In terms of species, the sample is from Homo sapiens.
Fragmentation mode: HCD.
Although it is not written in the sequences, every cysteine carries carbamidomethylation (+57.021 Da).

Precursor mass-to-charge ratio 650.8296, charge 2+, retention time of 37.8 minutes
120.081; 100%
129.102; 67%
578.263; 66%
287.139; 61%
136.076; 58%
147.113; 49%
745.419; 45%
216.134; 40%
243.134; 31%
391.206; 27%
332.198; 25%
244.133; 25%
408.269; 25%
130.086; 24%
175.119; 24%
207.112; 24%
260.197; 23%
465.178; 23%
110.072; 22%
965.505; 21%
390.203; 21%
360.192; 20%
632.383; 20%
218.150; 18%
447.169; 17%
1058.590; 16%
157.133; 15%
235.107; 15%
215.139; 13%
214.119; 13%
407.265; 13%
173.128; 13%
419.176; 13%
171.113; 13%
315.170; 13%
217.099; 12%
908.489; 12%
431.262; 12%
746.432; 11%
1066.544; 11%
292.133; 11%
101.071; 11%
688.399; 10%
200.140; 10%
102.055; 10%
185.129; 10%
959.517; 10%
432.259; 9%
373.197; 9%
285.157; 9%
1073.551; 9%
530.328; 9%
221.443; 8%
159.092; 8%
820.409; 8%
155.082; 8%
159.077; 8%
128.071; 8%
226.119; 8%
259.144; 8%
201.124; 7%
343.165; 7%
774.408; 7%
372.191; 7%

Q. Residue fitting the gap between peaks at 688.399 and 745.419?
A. The spacing comes out at 57.020. That corresponds to glycine (G), residue mass 57.021.

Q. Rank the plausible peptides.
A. FSTGYGSAVNVAK
Reliability: very high
Could also be: none close

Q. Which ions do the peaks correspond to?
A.
- y1, 147.113
- y2, 218.150
- y4, 431.262
- y5, 530.328
- y7, 688.399
- y8, 745.419
- y9, 908.489
- y10, 965.505
- y11, 1066.544
- b2, 235.107
- y1-H2O, 129.102
- y1-NH3, 130.086
- y2-H2O, 200.140
- y2-NH3, 201.124
- b2-H2O, 217.099
- a2, 207.112
- int. AVN, 285.157
- int. SAVN, 372.191
- immonium F, 120.081
- immonium Y, 136.076

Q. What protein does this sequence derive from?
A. Alcohol dehydrogenase 1A (ADH1A, P07327), residues 177 to 189; the same sequence is also encoded elsewhere (other genes: 1).